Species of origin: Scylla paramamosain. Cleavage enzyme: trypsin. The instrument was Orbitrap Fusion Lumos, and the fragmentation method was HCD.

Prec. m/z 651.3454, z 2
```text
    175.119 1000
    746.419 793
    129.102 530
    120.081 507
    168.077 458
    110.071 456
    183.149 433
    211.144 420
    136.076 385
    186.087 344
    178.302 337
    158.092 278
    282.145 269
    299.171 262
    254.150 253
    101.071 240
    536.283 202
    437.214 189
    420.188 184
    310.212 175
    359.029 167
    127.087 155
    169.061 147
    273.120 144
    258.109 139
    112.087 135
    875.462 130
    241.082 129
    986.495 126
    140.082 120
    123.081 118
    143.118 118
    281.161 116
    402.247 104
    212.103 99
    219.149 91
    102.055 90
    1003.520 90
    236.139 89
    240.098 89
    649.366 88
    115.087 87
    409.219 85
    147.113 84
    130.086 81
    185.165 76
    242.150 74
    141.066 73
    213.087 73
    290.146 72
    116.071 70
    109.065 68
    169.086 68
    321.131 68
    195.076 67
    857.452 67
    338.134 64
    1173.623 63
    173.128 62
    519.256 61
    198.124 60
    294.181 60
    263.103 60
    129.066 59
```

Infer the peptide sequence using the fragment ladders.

Precursor m/z = 651.3454, charge = 2+, neutral mass = 1300.676 Da.

The y ladder begins at 19.018 (water plus a proton) and is read from the C-terminus:
y1 175.119: +156.101 = R
y2 290.146: +115.027 = D
y3 437.214: +147.068 = F
y4 536.283: +99.069 = V
y5 649.366: +113.083 = L/I
y6 746.419: +97.053 = P
y7 875.462: +129.043 = E
y8 1003.520: +128.058 = Q
y10 1173.623: +170.103 = a gap consistent with A + V, or G + L/I
Going from the last y ion to the whole peptide (MH+): 128.06 = Q

b ladder (N-terminus first), start = proton (1.007):
b2 186.087: +185.080 = a gap consistent with A + N, or G + Q
b3 299.171: +113.084 = L/I

Joining the ladders at b 186.087 and y 1173.623: 57.02 = G

For the matched peptide, QGIQEPIVFDR, the calculated mass is 1300.678 Da. The mass differences alone cannot distinguish L from I.

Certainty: almost certain, 99%
Labelled peaks: a1 = 101.071 | imm. E = 102.055 | imm. R-NH3 = 112.087 | imm. F = 120.081 | a2 = 158.092 | b2-H2O = 168.077 | b2-NH3 = 169.061 | y1 = 175.119 | PI-CO internal = 183.149 | b2 = 186.087 | PI internal = 211.144 | QE-H2O internal = 240.098 | IQ internal = 242.150 | QE internal = 258.109 | FD internal = 263.103 | y2-NH3 = 273.120 | b3-H2O = 281.161 | b3-NH3 = 282.145 | y2 = 290.146 | b3 = 299.171 | PIV internal = 310.212 | b4-H2O = 409.219 | y3-NH3 = 420.188 | y3 = 437.214 | y4-NH3 = 519.256 | y4 = 536.283 | y5 = 649.366 | y6 = 746.419 | y7-H2O = 857.452 | y7 = 875.462 | y8-NH3 = 986.495 | y8 = 1003.520 | y10 = 1173.623